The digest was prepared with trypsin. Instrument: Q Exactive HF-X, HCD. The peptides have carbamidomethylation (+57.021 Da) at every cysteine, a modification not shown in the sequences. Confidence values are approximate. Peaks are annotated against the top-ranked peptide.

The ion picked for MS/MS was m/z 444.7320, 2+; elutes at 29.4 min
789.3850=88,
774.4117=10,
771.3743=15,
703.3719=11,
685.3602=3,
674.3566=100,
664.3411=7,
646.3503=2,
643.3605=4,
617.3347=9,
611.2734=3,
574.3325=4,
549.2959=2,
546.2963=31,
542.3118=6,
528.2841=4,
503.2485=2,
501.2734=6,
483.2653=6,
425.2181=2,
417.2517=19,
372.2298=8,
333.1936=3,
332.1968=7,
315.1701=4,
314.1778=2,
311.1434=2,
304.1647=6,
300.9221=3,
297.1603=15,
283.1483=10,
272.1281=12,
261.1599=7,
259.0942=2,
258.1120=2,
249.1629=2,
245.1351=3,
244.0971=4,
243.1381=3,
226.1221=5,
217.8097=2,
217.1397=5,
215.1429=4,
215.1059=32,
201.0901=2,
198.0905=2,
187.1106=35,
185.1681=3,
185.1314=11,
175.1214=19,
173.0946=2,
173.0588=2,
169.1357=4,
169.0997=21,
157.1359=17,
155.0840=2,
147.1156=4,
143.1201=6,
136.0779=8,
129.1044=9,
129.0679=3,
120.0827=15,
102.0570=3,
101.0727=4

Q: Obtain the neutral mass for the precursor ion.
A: 887.449 Da, calculated as (m/z − 1.00728) × 2.

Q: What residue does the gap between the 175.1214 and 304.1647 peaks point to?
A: Between the peaks lies a gap of 129.0433, matching glutamate (E), for which the residue mass is 129.0426.

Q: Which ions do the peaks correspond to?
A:
175.1214	y1 +R
304.1647	y2 +E
417.2517	y3 +L
546.2963	y4 +E
617.3347	y5 +A
674.3566	y6 +G
789.3850	y7 +N(deam)
215.1059	b2 +VN(deam)
272.1281	b3 +G
528.2841	y4-H2O
771.3743	y7-H2O
187.1106	a2
101.0727	int. GA-CO
129.0679	int. GA
173.0588	int. N(deam)G
173.0946	int. AE-CO
201.0901	int. AE
215.1429	int. EL-CO
243.1381	int. EL
244.0971	int. N(deam)GA
258.1120	int. GAE
314.1778	int. AEL
102.0570	Imm-E

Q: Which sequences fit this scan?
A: VN(deam)GAELER (99%)

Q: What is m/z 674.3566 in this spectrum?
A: Assignment for m/z 674.3566: y6, i.e. the last 6 residues (GAELER), charge 1+.

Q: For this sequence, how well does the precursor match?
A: Calculated m/z: 444.7247; error: +16.4 ppm.